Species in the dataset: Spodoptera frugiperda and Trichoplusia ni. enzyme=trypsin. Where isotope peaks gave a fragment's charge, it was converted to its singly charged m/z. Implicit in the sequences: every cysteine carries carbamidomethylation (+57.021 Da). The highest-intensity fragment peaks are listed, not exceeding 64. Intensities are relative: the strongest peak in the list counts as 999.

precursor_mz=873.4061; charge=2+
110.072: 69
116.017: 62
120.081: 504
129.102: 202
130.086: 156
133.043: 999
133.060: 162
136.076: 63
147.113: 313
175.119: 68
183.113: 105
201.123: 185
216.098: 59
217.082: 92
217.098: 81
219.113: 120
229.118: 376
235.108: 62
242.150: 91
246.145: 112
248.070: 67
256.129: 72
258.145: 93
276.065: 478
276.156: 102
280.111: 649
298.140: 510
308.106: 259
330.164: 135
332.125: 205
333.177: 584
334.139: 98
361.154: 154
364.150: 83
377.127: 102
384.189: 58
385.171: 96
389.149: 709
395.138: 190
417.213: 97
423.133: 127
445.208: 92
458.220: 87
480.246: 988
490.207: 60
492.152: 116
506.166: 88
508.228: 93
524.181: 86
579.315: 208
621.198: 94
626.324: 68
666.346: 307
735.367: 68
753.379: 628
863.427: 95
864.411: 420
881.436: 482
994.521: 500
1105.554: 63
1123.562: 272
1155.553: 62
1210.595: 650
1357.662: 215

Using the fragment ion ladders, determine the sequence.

For the precursor at m/z 873.4061 in charge state 2+, the neutral mass is 1744.798 Da.

y ions: C-terminus first, starting mass water plus a proton (19.018):
y1 147.113: +128.095 = K
y2 276.156: +129.043 = E
y3 333.177: +57.021 = G
y4 480.246: +147.069 = F
y5 579.315: +99.069 = V
y6 666.346: +87.031 = S
y7 753.379: +87.033 = S
y8 881.436: +128.057 = Q
y9 994.521: +113.085 = L/I
y10 1123.562: +129.041 = E
y11 1210.595: +87.033 = S
y12 1357.662: +147.067 = F
Final y -> MH+: 388.14 = a gap of unknown composition

b ladder, read from the N-terminal end, beginning with a proton (1.007):
b2 229.118: +228.111 = a gap, perhaps D + L/I, or E + V, or M + P
b3 389.149: +160.031 = C(+57.02)

Putting the steps together: <228.111>CFSELQSSVFGEK. This is not a full sequence. L = Leu or Ile.

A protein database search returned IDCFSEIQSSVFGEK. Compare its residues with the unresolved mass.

228.111 Da is ID, whose residues add up to 228.111.
Peptide mass: 1744.798 Da (calculated).

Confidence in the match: 99%
Peak labels:
m/z 120.081: immonium F
m/z 129.102: y1-18
m/z 130.086: y1-17
m/z 133.043: immonium C(cam)
m/z 147.113: y1
m/z 201.123: a2
m/z 216.098: int(QS)
m/z 217.082: int(SE)
m/z 217.098: int(FS-18)
m/z 229.118: b2
m/z 235.108: int(FS)
m/z 242.150: int(IQ)
m/z 248.070: int(DC-28)
m/z 258.145: y2-18
m/z 276.065: int(DC)
m/z 276.156: y2
m/z 280.111: int(CF-28)
m/z 308.106: int(CF)
m/z 330.164: int(SEI)
m/z 333.177: y3
m/z 334.139: int(FGE)
m/z 361.154: a3
m/z 364.150: int(FSE)
m/z 377.127: int(CFS-18)
m/z 389.149: b3
m/z 395.138: int(CFS)
m/z 423.133: int(DCF)
m/z 480.246: y4
m/z 524.181: int(CFSE)
m/z 579.315: y5
m/z 666.346: y6
m/z 735.367: y7-18
m/z 753.379: y7
m/z 863.427: y8-18
m/z 881.436: y8
m/z 994.521: y9
m/z 1105.554: y10-18
m/z 1123.562: y10
m/z 1210.595: y11
m/z 1357.662: y12